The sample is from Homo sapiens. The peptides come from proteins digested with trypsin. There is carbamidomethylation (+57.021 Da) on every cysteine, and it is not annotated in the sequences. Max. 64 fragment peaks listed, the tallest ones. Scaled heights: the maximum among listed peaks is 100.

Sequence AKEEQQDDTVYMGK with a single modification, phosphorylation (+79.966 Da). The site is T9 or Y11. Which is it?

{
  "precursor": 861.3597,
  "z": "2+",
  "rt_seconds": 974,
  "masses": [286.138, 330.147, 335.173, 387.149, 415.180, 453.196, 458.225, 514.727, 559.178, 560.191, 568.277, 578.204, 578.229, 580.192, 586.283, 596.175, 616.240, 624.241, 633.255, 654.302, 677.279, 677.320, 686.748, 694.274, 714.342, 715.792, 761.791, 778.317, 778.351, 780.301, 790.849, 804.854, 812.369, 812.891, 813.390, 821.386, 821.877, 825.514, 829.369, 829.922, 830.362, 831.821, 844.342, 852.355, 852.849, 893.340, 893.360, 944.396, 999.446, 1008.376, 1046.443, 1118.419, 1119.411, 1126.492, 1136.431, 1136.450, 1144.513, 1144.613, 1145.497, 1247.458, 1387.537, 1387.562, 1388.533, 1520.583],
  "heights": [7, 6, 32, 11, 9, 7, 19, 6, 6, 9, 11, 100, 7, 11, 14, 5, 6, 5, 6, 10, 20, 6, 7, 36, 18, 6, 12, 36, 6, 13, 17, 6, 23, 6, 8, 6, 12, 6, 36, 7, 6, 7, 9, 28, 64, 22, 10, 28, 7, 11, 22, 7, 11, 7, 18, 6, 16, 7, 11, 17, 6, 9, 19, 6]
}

Modification at Y11 explains y4 at 578.204, y5 at 677.279 and b10 at 1144.513; modification at T9 does not. The modification is on Y11: AKEEQQDDTVY(ph)MGK.

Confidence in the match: 99%
Assignments:
- 335.173: y3
- 578.204: y4
- 677.279: y5
- 778.317: y6
- 893.340: y7
- 1008.376: y8
- 1136.431: y9
- 761.791: y12^2
- 458.225: b4
- 586.283: b5
- 714.342: b6
- 829.369: b7
- 944.396: b8
- 1144.513: b10
- 1387.537: b11
- 694.274: b11^2
- 560.191: y4-H2O
- 1118.419: y9-H2O
- 1119.411: y9-NH3
- 1247.458: y10-NH3
- 624.241: y10-NH3^2
- 568.277: b5-H2O
- 1126.492: b10-H2O
- 812.369: p-H3PO4^2
- 852.355: p-H2O^2
- 852.849: p-NH3^2
- 387.149: int. EEQ
- 559.178: int. DTVY(ph)